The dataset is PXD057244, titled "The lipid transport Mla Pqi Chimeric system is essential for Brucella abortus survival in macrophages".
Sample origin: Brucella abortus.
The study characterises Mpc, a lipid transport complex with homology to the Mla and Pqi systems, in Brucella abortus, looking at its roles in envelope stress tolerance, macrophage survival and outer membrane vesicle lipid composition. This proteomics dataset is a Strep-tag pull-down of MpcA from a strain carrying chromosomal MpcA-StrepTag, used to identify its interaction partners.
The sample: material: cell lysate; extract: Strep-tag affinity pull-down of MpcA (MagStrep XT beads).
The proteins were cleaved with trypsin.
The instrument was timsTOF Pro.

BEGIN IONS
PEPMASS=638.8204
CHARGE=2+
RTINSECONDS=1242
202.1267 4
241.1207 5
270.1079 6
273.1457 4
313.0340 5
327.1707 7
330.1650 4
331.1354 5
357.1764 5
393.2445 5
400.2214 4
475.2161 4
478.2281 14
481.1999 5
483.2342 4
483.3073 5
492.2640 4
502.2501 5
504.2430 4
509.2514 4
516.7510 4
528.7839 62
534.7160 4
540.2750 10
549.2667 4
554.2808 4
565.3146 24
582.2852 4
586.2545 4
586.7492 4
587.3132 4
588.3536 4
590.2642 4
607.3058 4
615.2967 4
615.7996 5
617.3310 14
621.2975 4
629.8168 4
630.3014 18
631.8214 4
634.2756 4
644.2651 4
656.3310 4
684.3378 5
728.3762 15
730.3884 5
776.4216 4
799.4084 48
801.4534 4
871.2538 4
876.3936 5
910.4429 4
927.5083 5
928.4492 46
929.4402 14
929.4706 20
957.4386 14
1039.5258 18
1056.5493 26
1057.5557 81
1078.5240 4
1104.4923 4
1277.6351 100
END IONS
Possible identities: {"GYKEAYNLYR": 0.99}
PTMs: none
Monoisotopic mass: 1275.6248 Da
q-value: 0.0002
Species: Brucella abortus
Precursor neutral mass: 1275.626 Da
Annotated peaks:
b4: 478.2281
y8(2+): 528.7839
b5: 549.2667
y4: 565.3146
precursor-H2O(2+): 629.8168
precursor-NH3(2+): 630.3014
y5: 728.3762
y6: 799.4084
y7-H2O: 910.4429
y7: 928.4492
y8-NH3: 1039.5258
y8: 1056.5493